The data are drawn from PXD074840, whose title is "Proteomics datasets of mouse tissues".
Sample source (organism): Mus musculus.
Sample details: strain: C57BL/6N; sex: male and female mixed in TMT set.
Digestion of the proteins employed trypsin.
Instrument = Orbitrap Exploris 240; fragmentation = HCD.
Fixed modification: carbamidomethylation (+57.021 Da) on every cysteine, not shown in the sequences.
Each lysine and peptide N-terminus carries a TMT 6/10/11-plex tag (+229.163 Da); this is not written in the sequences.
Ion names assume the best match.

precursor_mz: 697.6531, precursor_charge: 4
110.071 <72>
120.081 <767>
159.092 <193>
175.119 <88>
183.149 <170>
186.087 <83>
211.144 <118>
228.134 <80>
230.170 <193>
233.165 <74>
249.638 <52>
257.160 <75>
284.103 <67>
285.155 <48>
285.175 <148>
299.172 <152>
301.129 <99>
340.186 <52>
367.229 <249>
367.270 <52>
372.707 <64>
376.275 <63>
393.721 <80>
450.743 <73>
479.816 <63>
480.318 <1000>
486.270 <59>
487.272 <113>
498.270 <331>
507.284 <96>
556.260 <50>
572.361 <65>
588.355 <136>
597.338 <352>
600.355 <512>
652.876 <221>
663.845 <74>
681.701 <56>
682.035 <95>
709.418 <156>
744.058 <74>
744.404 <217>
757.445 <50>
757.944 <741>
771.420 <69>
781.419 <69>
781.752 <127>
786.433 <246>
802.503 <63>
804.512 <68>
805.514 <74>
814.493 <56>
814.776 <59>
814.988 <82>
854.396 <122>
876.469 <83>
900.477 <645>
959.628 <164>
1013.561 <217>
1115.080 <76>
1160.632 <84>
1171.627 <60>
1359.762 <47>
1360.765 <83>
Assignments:
- y1, 376.28
- y2²⁺, 367.27
- y4, 959.63
- y4²⁺, 480.32
- y6²⁺, 588.36
- y7²⁺, 652.88
- y8²⁺, 709.42
- y9²⁺, 757.94
- y10²⁺, 814.49
- b3, 487.27
- b4, 600.36
- b5, 786.43
- b6, 900.48
- b7, 1013.56
- b8, 1160.63
- a4, 572.36
- int LP-CO, 183.15
- int LP, 211.14
- int NL, 228.13
- int WN, 301.13
- int PLE, 340.19
- int PLETD, 556.26
- F immonium, 120.08
- W immonium, 159.09
- cleaved tag, 230.17
- y10²⁺ 13C, 814.99
Suggested sequence: AEGLWNLFLPLETDPEKK - 0.99
Modified residues: only the fixed ones | Precursor mass error: +0.2 ppm | Bonds covered: 13 of 17 | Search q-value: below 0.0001 | Neutral mass: 2786.583 Da